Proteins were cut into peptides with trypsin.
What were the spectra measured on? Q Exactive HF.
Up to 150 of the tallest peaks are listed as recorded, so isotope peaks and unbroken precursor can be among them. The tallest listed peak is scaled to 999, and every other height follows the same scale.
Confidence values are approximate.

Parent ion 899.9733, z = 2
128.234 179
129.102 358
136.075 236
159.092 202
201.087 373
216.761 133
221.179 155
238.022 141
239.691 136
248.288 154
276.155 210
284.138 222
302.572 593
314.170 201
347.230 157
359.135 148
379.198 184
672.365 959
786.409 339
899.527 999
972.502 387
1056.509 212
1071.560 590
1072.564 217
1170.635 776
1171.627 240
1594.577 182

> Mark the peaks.
y2 at 276.16; y5 at 672.37; y6 at 786.41; y7 at 972.50; y8 at 1071.56; y9 at 1170.64; b2 at 201.09; b3 at 314.17; y1-H2O at 129.10; internal-PW at 284.14; immonium W at 159.09; y8 13C at 1072.56

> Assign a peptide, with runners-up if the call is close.
EALTDVVVWNPWIEK
Certainty: confident

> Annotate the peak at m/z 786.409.
m/z 786.409 is y6: the last 6 residues (NPWIEK), charge 1+.

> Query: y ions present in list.
y2, y5, y6, y7, y8 and y9.

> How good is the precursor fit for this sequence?
The calculated m/z comes out at 899.9723, for an error of +1.1 ppm.